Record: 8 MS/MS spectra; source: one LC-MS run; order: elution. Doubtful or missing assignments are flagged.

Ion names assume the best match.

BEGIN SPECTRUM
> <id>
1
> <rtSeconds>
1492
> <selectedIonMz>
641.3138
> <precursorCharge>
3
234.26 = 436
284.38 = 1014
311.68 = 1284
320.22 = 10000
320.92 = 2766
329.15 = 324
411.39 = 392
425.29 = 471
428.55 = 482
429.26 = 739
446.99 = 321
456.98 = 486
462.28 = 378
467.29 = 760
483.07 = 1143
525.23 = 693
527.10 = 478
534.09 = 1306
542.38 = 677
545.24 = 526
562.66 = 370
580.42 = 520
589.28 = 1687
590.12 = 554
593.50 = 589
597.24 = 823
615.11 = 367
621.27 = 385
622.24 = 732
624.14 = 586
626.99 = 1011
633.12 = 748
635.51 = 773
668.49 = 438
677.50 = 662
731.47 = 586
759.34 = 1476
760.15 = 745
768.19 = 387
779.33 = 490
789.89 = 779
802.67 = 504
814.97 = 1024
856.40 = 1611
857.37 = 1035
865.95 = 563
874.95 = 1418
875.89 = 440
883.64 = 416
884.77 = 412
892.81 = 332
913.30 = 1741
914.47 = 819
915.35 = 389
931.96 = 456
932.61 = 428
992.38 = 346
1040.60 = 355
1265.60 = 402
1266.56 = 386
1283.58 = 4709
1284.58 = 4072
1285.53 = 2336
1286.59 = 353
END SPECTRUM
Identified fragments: 320.22 [b_6^2+] | 1283.58 [y_13] | 1284.58 [y_13 isotope] | 913.30 [y_9] | 589.28 [y_5] | 856.40 [y_8] | 759.34 [y_7] | 534.09 [b_11^2+] | 857.37 [y_8 isotope] | 914.47 [y_9 isotope] | 467.29 [b_4] | 760.15 [y_7 isotope] | 590.12 [y_5 isotope] | 234.26 [b_4^2+] | 883.64 [y_18^2+] | 1265.60 [y_13-H2O] | 621.27 [b_6-H2O]
Peptide candidates: {"RGPRGDP(ox)GTVGPP(ox)GPMGER": "40%", "other": "60%"}

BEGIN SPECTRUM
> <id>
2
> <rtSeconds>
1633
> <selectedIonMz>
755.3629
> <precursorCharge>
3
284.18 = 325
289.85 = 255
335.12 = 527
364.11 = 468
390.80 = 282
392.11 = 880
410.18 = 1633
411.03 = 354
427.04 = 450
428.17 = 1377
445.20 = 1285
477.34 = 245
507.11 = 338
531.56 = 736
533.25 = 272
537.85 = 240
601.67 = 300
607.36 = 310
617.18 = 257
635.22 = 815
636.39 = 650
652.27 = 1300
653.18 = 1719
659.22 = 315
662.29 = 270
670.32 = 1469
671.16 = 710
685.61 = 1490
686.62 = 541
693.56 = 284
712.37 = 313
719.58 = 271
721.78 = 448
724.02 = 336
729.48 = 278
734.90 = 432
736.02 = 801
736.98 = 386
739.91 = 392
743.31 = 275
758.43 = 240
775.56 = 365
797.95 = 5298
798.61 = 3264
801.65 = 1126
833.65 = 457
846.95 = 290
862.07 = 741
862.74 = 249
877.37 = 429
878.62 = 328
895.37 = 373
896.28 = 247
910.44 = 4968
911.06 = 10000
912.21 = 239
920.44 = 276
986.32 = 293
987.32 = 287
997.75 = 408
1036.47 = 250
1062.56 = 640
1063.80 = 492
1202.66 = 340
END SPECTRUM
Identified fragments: 797.95 [y_18^2+] | 910.44 [y_21^2+ or b_21^2+] | 653.18 [b_8-NH3] | 685.61 [y_15^2+] | 670.32 [b_8] | 428.17 [b_5-NH3 or y_5-NH3] | 652.27 [b_8-H2O] | 445.20 [y_5 or b_5] | 862.07 [y_20^2+] | 671.16 [b_8 isotope] | 1062.56 [y_12] | 833.65 [y_19^2+] | 877.37 [b_11-H2O] | 895.37 [b_11] | 1202.66 [b_14] | 533.25 [b_13^2+] | 896.28 [b_11 isotope]
Peptide candidates: {"GENGSPGAPGAP(ox)GHP(ox)GPPGPVGPSGK": "30%", "GENGSPGAPGAP(ox)GHPGPP(ox)GPVGPSGK": "5%", "other": "65%"}

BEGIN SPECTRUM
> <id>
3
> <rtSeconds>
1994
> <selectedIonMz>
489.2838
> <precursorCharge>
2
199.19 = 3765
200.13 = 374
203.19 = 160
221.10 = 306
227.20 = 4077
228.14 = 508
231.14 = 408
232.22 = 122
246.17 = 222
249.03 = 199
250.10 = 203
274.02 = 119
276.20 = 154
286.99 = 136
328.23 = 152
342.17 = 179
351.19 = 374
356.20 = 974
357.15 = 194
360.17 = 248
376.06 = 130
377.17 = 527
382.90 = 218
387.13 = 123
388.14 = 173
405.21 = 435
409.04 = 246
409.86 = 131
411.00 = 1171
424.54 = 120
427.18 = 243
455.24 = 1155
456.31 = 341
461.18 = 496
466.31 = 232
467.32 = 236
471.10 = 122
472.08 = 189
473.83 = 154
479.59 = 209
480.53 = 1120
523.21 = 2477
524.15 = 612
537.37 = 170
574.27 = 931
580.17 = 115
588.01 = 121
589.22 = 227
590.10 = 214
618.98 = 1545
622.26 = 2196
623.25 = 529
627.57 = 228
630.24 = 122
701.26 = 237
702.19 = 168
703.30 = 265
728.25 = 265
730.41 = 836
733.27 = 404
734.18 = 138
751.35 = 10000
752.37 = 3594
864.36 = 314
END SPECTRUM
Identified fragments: 751.35 [y_7] | 227.20 [b_2] | 199.19 [a_2] | 752.37 [y_7 isotope] | 523.21 [y_5] | 622.26 [y_6] | 455.24 [b_4] | 480.53 [p-H2O^2+] | 356.20 [b_3] | 524.15 [y_5 isotope] | 623.25 [y_6 isotope] | 733.27 [y_7-H2O] | 351.19 [y_3] | 456.31 [b_4 isotope] | 864.36 [y_8] | 728.25 [b_7] | 466.31 [y_4] | 250.10 [y_2] | 357.15 [b_3 isotope] | 734.18 [y_7-H2O isotope]
Peptide candidates: {"IIEVGDTPK(+6)": "99%"}

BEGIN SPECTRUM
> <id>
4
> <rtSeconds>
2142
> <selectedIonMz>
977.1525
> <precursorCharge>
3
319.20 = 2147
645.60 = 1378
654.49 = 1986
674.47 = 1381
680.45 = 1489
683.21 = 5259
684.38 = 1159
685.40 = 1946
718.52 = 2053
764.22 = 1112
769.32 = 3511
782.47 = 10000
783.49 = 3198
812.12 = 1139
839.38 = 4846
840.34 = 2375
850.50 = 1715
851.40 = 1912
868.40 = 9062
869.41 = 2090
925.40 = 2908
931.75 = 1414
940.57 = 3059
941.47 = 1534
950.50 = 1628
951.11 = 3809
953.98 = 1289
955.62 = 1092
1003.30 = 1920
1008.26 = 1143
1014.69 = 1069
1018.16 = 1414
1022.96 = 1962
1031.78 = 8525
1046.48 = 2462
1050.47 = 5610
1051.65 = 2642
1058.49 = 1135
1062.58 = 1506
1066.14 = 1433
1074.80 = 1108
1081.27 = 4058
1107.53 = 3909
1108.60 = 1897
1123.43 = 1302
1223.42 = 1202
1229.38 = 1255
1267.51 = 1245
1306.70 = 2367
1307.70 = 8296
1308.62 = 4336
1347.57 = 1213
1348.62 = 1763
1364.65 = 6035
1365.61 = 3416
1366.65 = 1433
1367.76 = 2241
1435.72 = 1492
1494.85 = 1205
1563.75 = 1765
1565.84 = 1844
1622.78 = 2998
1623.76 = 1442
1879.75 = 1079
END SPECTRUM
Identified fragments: none made
Peptide candidates: no reliable match

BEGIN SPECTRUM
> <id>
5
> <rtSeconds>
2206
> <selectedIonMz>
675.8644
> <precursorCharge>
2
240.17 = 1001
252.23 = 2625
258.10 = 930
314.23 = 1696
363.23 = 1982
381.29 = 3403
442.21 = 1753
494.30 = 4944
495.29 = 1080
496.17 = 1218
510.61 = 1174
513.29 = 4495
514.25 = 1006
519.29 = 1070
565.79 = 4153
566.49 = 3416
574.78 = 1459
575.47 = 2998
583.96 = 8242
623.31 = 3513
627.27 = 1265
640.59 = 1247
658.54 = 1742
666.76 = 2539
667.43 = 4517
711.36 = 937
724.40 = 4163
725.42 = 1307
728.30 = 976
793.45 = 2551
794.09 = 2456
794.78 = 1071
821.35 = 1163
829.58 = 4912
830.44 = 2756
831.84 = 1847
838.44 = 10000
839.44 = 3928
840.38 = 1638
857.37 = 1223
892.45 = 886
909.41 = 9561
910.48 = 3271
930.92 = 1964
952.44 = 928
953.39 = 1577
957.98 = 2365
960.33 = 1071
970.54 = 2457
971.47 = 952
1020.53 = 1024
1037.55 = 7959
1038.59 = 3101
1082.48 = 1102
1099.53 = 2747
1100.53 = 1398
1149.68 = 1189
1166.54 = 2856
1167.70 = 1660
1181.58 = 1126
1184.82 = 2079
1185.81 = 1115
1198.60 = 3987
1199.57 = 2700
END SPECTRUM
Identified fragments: 838.44 [y_7] | 909.41 [y_8] | 583.96 [y_10^2+] | 1037.55 [y_9] | 494.30 [y_4] | 513.29 [b_5] | 724.40 [y_6] | 1198.60 [b_11] | 839.44 [y_7 isotope] | 623.31 [y_5] | 381.29 [y_3] | 910.48 [y_8 isotope] | 1038.59 [y_9 isotope] | 1166.54 [y_10] | 1099.53 [b_10] | 1199.57 [b_11 isotope] | 252.23 [y_2] | 666.76 [p-H2O^2+] | 970.54 [b_9] | 442.21 [b_4] | 314.23 [b_3] | 1167.70 [y_10 isotope] | 953.39 [b_9-NH3] | 1100.53 [b_10 isotope] | 725.42 [y_6 isotope] | 627.27 [b_6] | 640.59 [y_11^2+] | 857.37 [b_8] | 496.17 [b_5-NH3] | 1181.58 [b_11-NH3] | 1082.48 [b_10-NH3] | 519.29 [y_9^2+] | 1020.53 [y_9-NH3] | 514.25 [b_5 isotope] | 728.30 [b_7] | 971.47 [b_9 isotope] | 711.36 [b_7-NH3] | 952.44 [b_9-H2O] | 892.45 [y_8-NH3]
Peptide candidates: {"ALEQANTELEVK(+6)": "99%"}

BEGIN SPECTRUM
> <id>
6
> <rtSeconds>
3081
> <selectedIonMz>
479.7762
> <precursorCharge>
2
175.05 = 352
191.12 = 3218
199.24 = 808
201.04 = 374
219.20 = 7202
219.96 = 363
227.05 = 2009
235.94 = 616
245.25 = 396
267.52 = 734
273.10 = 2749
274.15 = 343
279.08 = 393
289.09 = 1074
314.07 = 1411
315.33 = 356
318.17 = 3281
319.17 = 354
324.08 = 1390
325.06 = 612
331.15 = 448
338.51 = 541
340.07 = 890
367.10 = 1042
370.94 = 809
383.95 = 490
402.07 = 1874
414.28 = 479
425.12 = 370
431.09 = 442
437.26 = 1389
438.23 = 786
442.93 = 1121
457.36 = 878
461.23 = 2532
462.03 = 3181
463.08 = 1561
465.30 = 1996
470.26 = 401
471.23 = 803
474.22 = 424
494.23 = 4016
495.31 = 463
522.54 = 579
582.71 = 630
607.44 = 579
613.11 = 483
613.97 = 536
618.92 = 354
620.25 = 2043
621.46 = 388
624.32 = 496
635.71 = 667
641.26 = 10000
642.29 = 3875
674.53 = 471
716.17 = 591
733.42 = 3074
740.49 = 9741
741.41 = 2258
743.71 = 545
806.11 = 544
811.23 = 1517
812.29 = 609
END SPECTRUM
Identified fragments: 641.26 [y_6] | 740.49 [y_7] | 219.20 [b_2 or y_4^2+] | 494.23 [y_5] | 642.29 [y_6 isotope] | 318.17 [b_3] | 191.12 [a_2] | 741.41 [y_7 isotope] | 465.30 [b_4] | 811.23 [y_8] | 324.08 [y_3] | 437.26 [y_4] | 370.94 [y_7^2+] | 812.29 [y_8 isotope] | 624.32 [y_6-NH3] | 495.31 [y_5 isotope] | 201.04 [b_2-H2O]
Peptide candidates: {"FAVFGLGNK(+6)": "99%"}

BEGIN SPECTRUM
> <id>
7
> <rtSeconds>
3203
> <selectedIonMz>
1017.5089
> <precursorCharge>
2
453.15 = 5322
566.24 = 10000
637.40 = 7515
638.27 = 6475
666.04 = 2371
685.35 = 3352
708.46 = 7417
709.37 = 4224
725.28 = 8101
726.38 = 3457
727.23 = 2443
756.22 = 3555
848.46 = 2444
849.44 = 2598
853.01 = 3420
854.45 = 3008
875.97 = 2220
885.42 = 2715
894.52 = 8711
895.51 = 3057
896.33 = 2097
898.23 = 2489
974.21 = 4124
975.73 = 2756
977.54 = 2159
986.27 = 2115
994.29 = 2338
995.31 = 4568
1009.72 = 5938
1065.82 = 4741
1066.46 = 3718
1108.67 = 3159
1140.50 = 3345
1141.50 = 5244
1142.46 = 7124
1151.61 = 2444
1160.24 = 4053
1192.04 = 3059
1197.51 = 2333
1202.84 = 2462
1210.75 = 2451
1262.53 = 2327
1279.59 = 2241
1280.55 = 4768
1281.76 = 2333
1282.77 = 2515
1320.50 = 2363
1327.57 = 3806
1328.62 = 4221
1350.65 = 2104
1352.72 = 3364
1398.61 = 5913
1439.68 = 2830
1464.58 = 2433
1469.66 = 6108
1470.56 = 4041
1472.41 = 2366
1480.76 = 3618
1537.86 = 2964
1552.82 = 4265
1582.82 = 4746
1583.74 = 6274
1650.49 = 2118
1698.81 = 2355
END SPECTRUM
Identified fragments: 566.24 [y_5] | 894.52 [y_9] | 637.40 [y_6] | 708.46 [y_7] | 453.15 [y_4] | 709.37 [y_7 isotope] | 1140.50 [b_11] | 895.51 [y_9 isotope] | 1197.51 [b_12] | 1262.53 [y_12-NH3] | 1279.59 [y_12] | 1350.65 [y_13]
Peptide candidates: {"LEAAVAEAEQQGEAALNDAK(+6)": "90%"}

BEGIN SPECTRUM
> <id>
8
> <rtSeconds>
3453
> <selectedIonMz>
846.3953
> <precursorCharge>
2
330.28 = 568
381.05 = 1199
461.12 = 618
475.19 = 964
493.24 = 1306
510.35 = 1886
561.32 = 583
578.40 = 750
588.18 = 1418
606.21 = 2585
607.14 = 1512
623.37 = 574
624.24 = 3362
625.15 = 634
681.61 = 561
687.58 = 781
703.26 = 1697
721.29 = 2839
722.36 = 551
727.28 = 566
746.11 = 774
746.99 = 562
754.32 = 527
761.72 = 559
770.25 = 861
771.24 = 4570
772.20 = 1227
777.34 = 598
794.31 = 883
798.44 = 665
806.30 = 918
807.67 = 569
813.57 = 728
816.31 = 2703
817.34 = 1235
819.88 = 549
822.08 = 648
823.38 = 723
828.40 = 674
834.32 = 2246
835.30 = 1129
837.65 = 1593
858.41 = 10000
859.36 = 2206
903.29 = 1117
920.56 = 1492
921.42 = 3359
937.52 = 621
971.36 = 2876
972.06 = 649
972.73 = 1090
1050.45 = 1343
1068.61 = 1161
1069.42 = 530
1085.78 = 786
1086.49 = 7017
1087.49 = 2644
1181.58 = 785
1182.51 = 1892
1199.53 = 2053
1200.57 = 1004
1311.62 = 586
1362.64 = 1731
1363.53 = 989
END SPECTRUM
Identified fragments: 858.41 [y_7] | 1086.49 [y_9] | 771.24 [y_6] | 624.24 [y_5] | 921.42 [b_8] | 971.36 [y_8] | 721.29 [b_6] | 816.31 [b_7-H2O] | 1087.49 [y_9 isotope] | 606.21 [b_5 or y_5-H2O] | 834.32 [b_7] | 859.36 [y_7 isotope] | 1199.53 [y_10] | 1182.51 [b_10] | 510.35 [y_4] | 1362.64 [y_11] | 703.26 [b_6-H2O] | 837.65 [p-H2O^2+] | 588.18 [b_5-H2O] | 1050.45 [b_9-H2O] | 493.24 [b_4] | 817.34 [b_7-H2O isotope] | 772.20 [y_6 isotope] | 381.05 [y_3] | 1068.61 [b_9] | 835.30 [b_7 isotope] | 1200.57 [y_10 isotope] | 1363.53 [y_11 isotope] | 475.19 [b_4-H2O] | 1181.58 [y_10-H2O] | 578.40 [a_5] | 625.15 [y_5 isotope] | 1311.62 [b_11] | 330.28 [b_3] | 722.36 [b_6 isotope] | 754.32 [y_6-NH3]
Peptide candidates: {"SLEYLDLSFNQ(deam)M(ox)SK": "95%"}

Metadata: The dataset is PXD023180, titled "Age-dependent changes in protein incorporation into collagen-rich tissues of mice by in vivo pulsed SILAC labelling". This one is from Mus musculus. Male mice were fed a heavy-lysine SILAC diet for 3-week pulses at different ages (weaning to 7 weeks, with or without a 3-week light chase; 12–15 weeks; 42–45 weeks). The study measured new protein incorporation into cartilage, bone, skin and plasma to follow proteome turnover during skeletal growth and ageing. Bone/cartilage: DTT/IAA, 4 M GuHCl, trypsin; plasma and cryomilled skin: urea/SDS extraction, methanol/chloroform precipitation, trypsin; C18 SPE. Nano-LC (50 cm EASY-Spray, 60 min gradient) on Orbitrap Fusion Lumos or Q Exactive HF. Experimental condition: treatment: pulsed SILAC heavy lysine diet. The digest was prepared with trypsin. The method of fragmentation was CID. MS2 resolution: low (0.5 m/z tolerance).